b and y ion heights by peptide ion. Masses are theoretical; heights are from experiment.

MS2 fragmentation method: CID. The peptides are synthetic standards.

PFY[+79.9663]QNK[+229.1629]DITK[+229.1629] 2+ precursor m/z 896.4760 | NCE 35
> (376.276, 5%) [y1]
> (477.323, 2%) [y2]
> (590.407, 6%) [y3]
> (705.434, 2%) [y4]
> (774.415, 3%) [y8++]
> (847.950, 100%) [y9++]
> (1062.692, 1%) [y5]
> (1087.517, 1%) [b6]
> (1202.544, 5%) [b7]
> (1315.629, 1%) [b8]
> (1416.676, 1%) [b9]

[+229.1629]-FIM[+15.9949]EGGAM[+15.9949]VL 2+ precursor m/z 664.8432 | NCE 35
> (231.170, 25%) [y2]
> (378.206, 25%) [y3]
> (490.323, 17%) [b2]
> (506.264, 33%) [y5]
> (563.286, 67%) [y6]
> (637.358, 58%) [b3]
> (692.328, 17%) [y7]
> (766.401, 17%) [b4]
> (823.422, 8%) [b5]
> (839.364, 17%) [y8]
> (880.444, 17%) [b6]
> (951.481, 67%) [b7]
> (952.448, 33%) [y9]
> (1098.516, 100%) [b8]

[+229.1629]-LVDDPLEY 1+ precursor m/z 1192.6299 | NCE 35
> (343.254, 2%) [b1]
> (442.323, 4%) [b2]
> (557.350, 25%) [b3]
> (672.377, 100%) [b4]
> (769.429, 2%) [b5]
> (882.513, 9%) [b6]
> (1011.556, 37%) [b7]